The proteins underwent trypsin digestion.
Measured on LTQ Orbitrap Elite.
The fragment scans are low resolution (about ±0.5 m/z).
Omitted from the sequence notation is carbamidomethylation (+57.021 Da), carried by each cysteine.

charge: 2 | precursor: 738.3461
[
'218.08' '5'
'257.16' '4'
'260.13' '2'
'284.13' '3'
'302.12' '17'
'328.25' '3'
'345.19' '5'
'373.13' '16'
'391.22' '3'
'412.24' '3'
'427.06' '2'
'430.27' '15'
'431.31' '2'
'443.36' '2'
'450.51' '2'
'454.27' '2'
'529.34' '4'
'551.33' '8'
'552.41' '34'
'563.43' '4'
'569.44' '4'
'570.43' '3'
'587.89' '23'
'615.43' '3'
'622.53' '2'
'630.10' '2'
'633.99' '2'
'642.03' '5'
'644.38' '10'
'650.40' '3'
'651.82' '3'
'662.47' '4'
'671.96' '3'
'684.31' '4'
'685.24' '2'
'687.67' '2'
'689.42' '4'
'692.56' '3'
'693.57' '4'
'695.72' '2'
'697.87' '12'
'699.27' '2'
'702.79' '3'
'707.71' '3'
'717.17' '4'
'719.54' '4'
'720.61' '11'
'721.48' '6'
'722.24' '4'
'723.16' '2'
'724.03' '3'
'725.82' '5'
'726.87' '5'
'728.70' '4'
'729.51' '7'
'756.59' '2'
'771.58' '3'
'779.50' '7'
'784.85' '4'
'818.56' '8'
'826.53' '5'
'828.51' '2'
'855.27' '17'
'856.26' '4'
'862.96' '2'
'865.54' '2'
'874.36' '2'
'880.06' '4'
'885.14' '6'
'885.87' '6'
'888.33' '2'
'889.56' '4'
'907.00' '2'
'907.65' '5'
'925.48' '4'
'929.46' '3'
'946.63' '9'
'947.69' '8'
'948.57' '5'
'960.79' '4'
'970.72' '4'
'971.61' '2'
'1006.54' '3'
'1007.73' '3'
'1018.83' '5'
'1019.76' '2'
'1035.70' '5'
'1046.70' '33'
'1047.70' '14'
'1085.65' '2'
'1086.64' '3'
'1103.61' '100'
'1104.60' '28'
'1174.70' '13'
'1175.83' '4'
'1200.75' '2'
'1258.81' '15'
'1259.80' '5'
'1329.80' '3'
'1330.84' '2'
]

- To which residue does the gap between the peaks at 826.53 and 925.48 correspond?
  The residue mass of valine (V) is 99.07, which matches the gap of 98.95.

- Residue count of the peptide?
  The peptide has 13 residues.

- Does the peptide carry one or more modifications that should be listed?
  Negative.

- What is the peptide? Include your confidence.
    GMLAPVQEVCDEK, 99%

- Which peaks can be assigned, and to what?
  b3	302.12
b4 or y3-H2O	373.13
y3	391.22
y9²⁺	552.41
b6	569.44
y10²⁺	587.89
y11²⁺	644.38
y5	650.40
y6	779.50
b8	826.53
y7-H2O	889.56
b9	925.48
y8	1006.54
y9	1103.61
y9 13C	1104.60
y10	1174.70
y10 13C	1175.83
b11	1200.75
b12	1329.80
b12 13C	1330.84